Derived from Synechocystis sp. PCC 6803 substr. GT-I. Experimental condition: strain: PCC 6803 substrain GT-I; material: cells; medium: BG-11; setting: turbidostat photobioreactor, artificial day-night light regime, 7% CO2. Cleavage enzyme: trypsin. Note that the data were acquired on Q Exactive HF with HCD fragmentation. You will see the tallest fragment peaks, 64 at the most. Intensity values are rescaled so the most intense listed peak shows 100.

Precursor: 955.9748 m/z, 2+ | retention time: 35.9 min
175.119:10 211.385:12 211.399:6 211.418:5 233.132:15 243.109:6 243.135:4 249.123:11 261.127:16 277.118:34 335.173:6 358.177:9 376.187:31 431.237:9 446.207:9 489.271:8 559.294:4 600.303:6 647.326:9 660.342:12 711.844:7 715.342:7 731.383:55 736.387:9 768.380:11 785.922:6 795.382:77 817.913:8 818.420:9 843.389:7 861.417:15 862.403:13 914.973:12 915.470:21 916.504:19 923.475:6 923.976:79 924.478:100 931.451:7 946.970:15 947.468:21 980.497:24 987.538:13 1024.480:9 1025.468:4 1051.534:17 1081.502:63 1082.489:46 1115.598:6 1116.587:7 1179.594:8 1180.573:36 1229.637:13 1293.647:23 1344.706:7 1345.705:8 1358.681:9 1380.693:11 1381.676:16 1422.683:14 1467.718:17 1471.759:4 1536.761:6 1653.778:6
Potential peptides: {"EFVLENQAGKPGFTAM[Oxidation]R": "98%"}
Modifications: oxidation on M16; Monoisotopic mass: 1909.9356 Da; Backbone bonds with an ion: 10 of 16; Source protein: Ketol-acid reductoisomerase (NADP(+)) (ilvC, P29107); Protein positions: 290-306; Organism: Synechocystis sp.
Fragment matches:
175.119 y1
249.123 a2
277.118 b2
358.177 b3-H2O
376.187 b3
489.271 b4
600.303 b5-H2O
647.326 y12++
711.844 y13++
731.383 y7-CH4SO
736.387 y14-CH4SO++
768.380 y14++
785.922 y15-CH4SO++
795.382 y7
817.913 y15++
818.420 y15++ 13C
843.389 b7-NH3
916.504 y9-CH4SO
923.475 y8
923.976 precursor-CH4SO++
924.478 precursor-CH4SO++ 13C
931.451 b8
946.970 precursor-H2O++
947.468 precursor-NH3++
980.497 y9
987.538 y10-CH4SO
1051.534 y10
1115.598 y11-CH4SO
1179.594 y11
1229.637 y12-CH4SO
1293.647 y12
1358.681 y13-CH4SO
1422.683 y13
1471.759 y14-CH4SO
Probably mixed in: M[Oxidation]LGQSSLVGYSNTQAANR, 2+, precursor 956.96. Ions: b2 261.127, y4 431.237, b4 446.207, y5 559.294, y6 660.342, y8 861.417, y9 1024.480, y10 1081.502, y11 1180.573, y13 1380.693, y14 1467.718